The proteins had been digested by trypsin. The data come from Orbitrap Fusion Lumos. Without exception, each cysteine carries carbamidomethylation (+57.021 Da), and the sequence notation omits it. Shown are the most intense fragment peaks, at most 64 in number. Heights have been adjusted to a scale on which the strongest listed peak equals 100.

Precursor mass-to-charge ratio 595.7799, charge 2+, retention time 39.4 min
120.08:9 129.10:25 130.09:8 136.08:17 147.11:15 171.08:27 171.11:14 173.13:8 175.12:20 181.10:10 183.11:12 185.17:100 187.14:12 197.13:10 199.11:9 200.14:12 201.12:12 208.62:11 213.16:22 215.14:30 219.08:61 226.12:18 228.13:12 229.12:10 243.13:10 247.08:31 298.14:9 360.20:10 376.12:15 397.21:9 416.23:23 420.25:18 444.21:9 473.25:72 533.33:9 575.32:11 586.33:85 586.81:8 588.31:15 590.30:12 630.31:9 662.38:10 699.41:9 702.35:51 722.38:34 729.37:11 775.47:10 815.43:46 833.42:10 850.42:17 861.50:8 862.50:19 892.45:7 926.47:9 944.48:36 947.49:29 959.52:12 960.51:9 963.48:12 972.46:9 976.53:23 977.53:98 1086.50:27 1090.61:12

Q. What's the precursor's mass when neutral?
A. The neutral mass is 1189.545 Da, from (m/z − 1.00728) × 2.

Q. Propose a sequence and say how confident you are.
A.
* DMELNDLNAR | 99%

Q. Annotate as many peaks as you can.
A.
219.08	a2
702.35	y6
815.43	y7
944.48	y8
247.08	b2
175.12	y1
588.31	y5
376.12	b3
360.20	y3
926.47	y8-H2O

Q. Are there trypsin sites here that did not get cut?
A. Zero missed sites.